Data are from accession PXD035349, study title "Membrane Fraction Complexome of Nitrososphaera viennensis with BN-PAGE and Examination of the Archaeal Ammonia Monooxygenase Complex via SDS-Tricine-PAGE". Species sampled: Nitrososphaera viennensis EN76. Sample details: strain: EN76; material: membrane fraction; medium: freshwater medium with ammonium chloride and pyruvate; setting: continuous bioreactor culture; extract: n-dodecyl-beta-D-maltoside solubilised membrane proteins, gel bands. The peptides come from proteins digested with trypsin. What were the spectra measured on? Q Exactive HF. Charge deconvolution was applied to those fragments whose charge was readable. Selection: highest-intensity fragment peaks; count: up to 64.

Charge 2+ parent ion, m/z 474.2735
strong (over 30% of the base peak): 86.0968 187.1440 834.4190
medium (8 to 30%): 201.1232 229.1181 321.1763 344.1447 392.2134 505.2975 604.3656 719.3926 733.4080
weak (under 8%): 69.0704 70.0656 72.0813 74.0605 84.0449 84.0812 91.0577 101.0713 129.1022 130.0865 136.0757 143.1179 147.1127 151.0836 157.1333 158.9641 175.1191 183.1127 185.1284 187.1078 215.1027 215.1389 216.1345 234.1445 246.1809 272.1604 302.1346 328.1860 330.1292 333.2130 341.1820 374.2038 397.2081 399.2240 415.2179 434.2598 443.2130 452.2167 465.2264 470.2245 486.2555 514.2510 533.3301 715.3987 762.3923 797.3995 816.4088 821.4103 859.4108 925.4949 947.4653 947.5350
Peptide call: TIEAVTSVK (99%)
Chemical formula: C41H74N10O15 | Monoisotopic mass: 946.5335 Da | Precursor mass error: -1.1 ppm | Intensity explained: 54% | Bond coverage: 7 of 8 | Protein: LTD domain-containing protein (NVIE_025990, A0A060HP15) | Protein positions: 163-171 | Species: Nitrososphaera viennensis | Stretches of unproven order: T1-I2
Peak annotations: 72.0813: immonium V; 74.0605: a1; 84.0449: immonium E-H2O; 84.0812: immonium K-NH3; 86.0968: immonium L/I; 129.1022: y1-H2O; 130.0865: y1-NH3; 147.1127: y1; 183.1127: int(VT-H2O); 187.1078: int(SV); 187.1440: a2; 201.1232: int(VT); 215.1389: b2; 246.1809: y2; 272.1604: int(AVT); 333.2130: y3; 397.2081: b4-H2O; 415.2179: b4; 434.2598: y4; 533.3301: y5; 604.3656: y6; 715.3987: y7-H2O; 733.4080: y7; 947.5350: p